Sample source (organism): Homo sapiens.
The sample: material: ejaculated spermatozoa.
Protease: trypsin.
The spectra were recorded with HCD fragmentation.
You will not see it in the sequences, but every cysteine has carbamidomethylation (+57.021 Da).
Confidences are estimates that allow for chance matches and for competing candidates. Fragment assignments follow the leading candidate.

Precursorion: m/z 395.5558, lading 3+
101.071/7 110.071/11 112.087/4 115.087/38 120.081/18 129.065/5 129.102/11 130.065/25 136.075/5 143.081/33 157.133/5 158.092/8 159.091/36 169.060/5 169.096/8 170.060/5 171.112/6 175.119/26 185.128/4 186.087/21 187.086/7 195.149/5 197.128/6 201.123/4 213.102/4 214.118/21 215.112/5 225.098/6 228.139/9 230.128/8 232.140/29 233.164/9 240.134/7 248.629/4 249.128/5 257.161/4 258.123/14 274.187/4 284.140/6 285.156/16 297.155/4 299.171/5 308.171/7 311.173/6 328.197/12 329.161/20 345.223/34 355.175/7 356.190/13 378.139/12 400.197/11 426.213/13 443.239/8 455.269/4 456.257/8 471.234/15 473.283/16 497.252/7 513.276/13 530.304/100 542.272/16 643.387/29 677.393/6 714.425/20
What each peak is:
immonium Q	101.071
immonium R-17	112.087
a(2)	115.087
b(2)	143.081
int AL-28	157.133
y(1)-17	158.092
immonium W	159.091
int LG	171.112
y(1)	175.119
int AL	185.128
int GQ	186.087
b(3)	214.118
y(2)-17	215.112
int AW-28	230.128
y(2)	232.140
a(4)	257.161
int AW	258.123
b(4)	285.156
int LGQ	299.171
y(3)-17	328.197
int AAW	329.161
y(3)	345.223
int GQIG	356.190
int AAAW	400.197
a(5)	443.239
y(4)-18	455.269
y(4)-17	456.257
b(5)	471.234
y(4)	473.283
y(5)-17	513.276
y(5)	530.304
b(6)	542.272
y(6)	643.387
y(7)	714.425
Peptide call: AAAAWALGQIGR
Confidence: high, 99%
Mods: none | Elemental formula: C53H85N17O14 | Explained intensity: 73% | Bonds covered: 10 of 11 | Organism: Homo sapiens | Measured neutral mass: 1183.646 Da | Residues whose order the peaks leave open: none